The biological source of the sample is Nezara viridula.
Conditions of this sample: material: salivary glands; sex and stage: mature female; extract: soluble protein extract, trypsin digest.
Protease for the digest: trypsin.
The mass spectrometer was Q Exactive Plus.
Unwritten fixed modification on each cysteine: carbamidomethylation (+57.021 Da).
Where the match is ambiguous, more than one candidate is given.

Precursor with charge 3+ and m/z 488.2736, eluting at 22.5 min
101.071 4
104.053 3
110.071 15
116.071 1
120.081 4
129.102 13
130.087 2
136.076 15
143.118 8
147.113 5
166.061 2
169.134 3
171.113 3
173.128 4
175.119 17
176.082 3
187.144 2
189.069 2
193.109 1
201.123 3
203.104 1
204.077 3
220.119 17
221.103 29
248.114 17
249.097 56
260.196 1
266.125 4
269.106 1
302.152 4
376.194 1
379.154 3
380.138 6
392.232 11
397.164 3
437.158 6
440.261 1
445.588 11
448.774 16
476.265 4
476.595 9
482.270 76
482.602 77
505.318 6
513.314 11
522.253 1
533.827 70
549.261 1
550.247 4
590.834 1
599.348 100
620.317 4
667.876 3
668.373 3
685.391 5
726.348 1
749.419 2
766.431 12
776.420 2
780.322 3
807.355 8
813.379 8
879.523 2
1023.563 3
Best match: QHMGLLGGRPLQR
Probability correct: 99%
Formula: C62H107N23O16S
Calculated monoisotopic mass: 1461.7987 Da
Precursor mass error: +0.2 ppm
Matched intensity: 78%
Cleavages seen: 8 of 12
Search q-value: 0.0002
Organism: Nezara viridula
Measured neutral mass: 1461.799 Da
Order taken from the database: G7-R9, P10-Q12
Peaks accounted for: a1 101.071 | Imm-M 104.053 | Imm-H 110.071 | internal GL-CO 143.118 | internal GL 171.113 | y1 175.119 | internal MG 189.069 | b2-H2O 248.114 | b2-NH3 249.097 | b2 266.125 | internal HM 269.106 | internal MGL 302.152 | b3-H2O 379.154 | b3-NH3 380.138 | y7^2+ 392.232 | b3 397.164 | b4-NH3 437.158 | y8-NH3^2+ 440.261 | y12^3+ 445.588 | y8^2+ 448.774 | p-H2O^3+ 482.270 | p-NH3^3+ 482.602 | y9^2+ 505.318 | y4 513.314 | y10^2+ 533.827 | b5-H2O 549.261 | b5-NH3 550.247 | y11-NH3^2+ 590.834 | y11^2+ 599.348 | y12^2+ 667.876 | y12^2+ iso1 668.373 | y7-NH3 766.431 | y8-NH3 879.523